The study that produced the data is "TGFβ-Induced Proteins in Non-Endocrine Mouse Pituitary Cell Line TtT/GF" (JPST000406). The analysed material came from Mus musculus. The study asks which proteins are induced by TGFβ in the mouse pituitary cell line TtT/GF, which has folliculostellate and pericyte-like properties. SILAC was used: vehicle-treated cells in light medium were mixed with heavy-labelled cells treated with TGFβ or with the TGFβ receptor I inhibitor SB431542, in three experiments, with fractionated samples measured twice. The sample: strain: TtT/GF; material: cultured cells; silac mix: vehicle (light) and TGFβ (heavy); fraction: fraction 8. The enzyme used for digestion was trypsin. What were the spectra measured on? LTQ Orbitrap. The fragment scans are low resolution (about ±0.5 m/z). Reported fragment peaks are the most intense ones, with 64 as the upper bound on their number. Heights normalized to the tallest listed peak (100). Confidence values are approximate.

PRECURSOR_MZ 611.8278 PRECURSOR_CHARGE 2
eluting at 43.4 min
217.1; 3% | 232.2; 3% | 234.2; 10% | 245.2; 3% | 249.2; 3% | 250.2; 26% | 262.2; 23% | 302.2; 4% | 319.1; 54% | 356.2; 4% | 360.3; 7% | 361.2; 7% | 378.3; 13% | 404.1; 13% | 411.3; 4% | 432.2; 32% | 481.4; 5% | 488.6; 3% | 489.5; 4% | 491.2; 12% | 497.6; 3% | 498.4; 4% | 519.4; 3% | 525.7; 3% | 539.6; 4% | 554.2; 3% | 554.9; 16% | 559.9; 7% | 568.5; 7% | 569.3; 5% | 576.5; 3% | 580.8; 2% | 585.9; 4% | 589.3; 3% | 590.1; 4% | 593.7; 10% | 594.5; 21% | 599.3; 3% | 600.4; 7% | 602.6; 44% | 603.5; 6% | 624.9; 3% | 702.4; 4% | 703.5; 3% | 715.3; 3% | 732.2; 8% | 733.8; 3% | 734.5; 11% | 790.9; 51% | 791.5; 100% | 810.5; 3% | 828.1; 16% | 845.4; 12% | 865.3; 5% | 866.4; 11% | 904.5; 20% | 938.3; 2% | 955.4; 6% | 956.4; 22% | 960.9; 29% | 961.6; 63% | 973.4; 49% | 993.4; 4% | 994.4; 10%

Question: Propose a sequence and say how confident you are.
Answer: NFVKGSTEKGR, probability 0.99

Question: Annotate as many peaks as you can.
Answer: 232.2 (y2), 360.3 (y3), 961.6 (y9), 554.9 (y10 2+), 262.2 (b2), 361.2 (b3), 245.2 (b2-NH3), 234.2 (a2), 432.2 (y8 2+ or b8 2+), 734.5 (y7 or b7), 845.4 (b8-H2O or y8-NH3), 602.6 (parent-H2O 2+)

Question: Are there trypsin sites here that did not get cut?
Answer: n = 2; after K4 and K9.

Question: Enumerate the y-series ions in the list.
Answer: y2, y3, y9 and y10.

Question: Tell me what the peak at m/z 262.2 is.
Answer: You are looking at b2 at m/z 262.2, which corresponds to the first 2 residues (NF), charge 1+.